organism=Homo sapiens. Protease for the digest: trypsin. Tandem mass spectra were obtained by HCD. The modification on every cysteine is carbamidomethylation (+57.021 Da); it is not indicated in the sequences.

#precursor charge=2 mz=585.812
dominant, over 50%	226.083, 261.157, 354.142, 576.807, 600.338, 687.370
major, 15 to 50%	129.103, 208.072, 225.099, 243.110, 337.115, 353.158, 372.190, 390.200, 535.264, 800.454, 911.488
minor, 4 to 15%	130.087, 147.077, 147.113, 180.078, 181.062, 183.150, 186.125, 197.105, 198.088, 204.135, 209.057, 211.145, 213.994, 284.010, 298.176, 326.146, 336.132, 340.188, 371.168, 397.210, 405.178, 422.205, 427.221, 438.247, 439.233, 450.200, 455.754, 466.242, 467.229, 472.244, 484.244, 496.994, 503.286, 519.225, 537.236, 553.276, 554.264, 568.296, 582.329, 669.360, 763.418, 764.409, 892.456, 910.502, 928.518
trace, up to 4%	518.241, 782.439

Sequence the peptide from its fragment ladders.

For precursor m/z 585.812 and charge 2+: neutral mass 1169.609 Da.

y series, reading in from the C-terminus, initial value water plus a proton (19.018):
y1 147.113: +128.095 = K
y2 204.135: +57.022 = G
y3 261.157: +57.022 = G
y4 390.200: +129.043 = E
y5 503.286: +113.086 = L/I
y6 600.338: +97.052 = P
y7 687.370: +87.032 = S
y8 800.454: +113.084 = L/I
y9 928.518: +128.064 = Q
Last y -> MH+ (whole peptide): 242.10 = possibly N + Q

Series: b; read from: N-terminus; start: a proton (1.007):
b2 243.110: +242.103 = possibly N + Q
b3 371.168: +128.058 = Q

From these steps alone: <242.103>QLSPLEGGK. L stands for leucine or isoleucine, which have the same mass.

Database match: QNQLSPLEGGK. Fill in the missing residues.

242.103 = QN (calculated 242.102)
Its calculated mass is 1169.604 Da, and the precursor gives 1169.609.

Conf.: firm, 99%
Identified fragments:
129.103: y1-H2O
130.087: y1-NH3
147.113: y1
183.150: int(PL-CO)
186.125: y2-H2O
204.135: y2
211.145: int(PL)
225.099: b2-H2O
226.083: b2-NH3
243.110: b2
261.157: y3
298.176: int(LSP)
340.188: int(PLE)
353.158: b3-H2O
354.142: b3-NH3
371.168: b3
372.190: y4-H2O
390.200: y4
397.210: int(PLEG)
427.221: int(SPLE)
455.754: y9-H2O++
466.242: b4-H2O
467.229: b4-NH3
503.286: y5
553.276: b5-H2O
554.264: b5-NH3
576.807: precursor-H2O++
582.329: y6-H2O
600.338: y6
669.360: y7-H2O
687.370: y7
763.418: b7-H2O
782.439: y8-H2O
800.454: y8
892.456: b8-H2O
910.502: y9-H2O
911.488: y9-NH3
928.518: y9